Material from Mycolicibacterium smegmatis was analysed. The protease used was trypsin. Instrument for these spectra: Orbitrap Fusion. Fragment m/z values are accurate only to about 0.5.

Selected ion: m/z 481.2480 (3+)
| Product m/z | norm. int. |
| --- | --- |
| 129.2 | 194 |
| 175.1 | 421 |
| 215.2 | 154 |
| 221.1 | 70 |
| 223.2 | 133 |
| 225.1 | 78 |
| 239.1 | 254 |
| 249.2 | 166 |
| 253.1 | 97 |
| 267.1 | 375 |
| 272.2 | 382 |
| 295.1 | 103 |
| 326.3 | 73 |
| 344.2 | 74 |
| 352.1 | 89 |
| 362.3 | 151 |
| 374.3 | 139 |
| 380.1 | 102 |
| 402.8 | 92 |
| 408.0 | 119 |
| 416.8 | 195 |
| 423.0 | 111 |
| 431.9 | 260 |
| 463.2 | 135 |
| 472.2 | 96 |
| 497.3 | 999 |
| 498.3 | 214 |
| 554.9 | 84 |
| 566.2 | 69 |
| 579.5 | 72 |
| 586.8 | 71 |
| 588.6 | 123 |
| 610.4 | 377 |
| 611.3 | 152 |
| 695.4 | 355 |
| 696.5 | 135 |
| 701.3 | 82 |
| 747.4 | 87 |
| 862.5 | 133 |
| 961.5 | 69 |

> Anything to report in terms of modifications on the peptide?
Nope.

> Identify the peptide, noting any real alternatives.
  HELTVDHIGQHR, probability 99%

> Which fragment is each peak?
175.1 [y1], 221.1 [y3(2+)], 239.1 [a2], 249.2 [b2-H2O or y4(2+)], 267.1 [b2], 295.1 [y2-NH3], 352.1 [a3], 362.3 [b3-H2O], 374.3 [y6(2+)], 380.1 [b3], 408.0 [b7-H2O(2+)], 416.8 [b7(2+)], 431.9 [y7(2+)], 463.2 [b4-H2O], 497.3 [y4], 498.3 [y4 iso1], 566.2 [b10(2+)], 579.5 [y10-H2O(2+)], 588.6 [y10(2+)], 610.4 [y5], 611.3 [y5 iso1], 695.4 [b6], 696.5 [b6 iso1], 747.4 [y6], 862.5 [y7], 961.5 [y8]

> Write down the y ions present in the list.
y1, y3, y4, y5, y6, y7, y8 and y10.